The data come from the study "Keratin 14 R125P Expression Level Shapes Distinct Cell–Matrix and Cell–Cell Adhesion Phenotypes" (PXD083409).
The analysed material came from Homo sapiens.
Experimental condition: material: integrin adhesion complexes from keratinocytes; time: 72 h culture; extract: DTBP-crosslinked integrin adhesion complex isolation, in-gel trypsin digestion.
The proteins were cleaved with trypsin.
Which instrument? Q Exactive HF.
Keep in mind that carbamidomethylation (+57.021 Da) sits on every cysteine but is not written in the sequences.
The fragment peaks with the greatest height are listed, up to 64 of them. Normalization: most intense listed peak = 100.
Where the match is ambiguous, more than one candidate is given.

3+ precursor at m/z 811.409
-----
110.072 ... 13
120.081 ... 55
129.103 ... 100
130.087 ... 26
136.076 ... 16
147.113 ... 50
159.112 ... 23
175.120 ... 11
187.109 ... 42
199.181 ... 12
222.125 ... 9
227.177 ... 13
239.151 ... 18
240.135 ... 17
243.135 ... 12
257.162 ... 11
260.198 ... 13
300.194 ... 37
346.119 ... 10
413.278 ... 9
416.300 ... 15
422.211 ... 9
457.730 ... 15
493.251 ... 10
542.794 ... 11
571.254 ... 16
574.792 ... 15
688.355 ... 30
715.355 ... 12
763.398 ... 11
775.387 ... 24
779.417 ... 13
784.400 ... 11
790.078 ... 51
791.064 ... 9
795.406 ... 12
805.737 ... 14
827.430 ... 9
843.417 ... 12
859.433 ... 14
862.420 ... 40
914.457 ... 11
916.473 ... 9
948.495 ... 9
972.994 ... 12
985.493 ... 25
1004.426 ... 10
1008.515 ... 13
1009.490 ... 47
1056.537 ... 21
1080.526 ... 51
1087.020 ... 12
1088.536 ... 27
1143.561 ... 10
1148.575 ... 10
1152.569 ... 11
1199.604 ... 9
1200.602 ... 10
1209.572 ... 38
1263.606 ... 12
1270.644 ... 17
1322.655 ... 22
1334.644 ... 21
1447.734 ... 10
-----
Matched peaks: 129.103 -> y1-H2O; 130.087 -> y1-NH3; 147.113 -> y1; 239.151 -> b2-H2O; 240.135 -> b2-NH3; 257.162 -> b2; 260.198 -> y2; 346.119 -> CAN internal; 422.211 -> b7^2; 457.730 -> b8^2; 493.251 -> b9^2; 542.794 -> y10-CH4SO^2; 574.792 -> y10^2; 715.355 -> b6; 790.078 -> parent-CH4SO^3; 795.406 -> y15^2; 805.737 -> parent-NH3^3; 827.430 -> y16-CH4SO^2; 843.417 -> b7; 859.433 -> y16^2; 914.457 -> b8; 948.495 -> y8; 972.994 -> y18^2; 985.493 -> b9; 1008.515 -> y19^2; 1056.537 -> y20-CH4SO^2; 1087.020 -> b20^2; 1088.536 -> y20^2; 1143.561 -> b21^2; 1148.575 -> y10; 1152.569 -> y21^2; 1199.604 -> y11-CH4SO; 1200.602 -> y11-CH4SO iso1; 1263.606 -> y11; 1270.644 -> y12-CH4SO; 1334.644 -> y12; 1447.734 -> y13
Candidate peptides:
* KQCANLQAAIADAEQRGEM(ox)ALK [99%]
PTMs: oxidation on M19; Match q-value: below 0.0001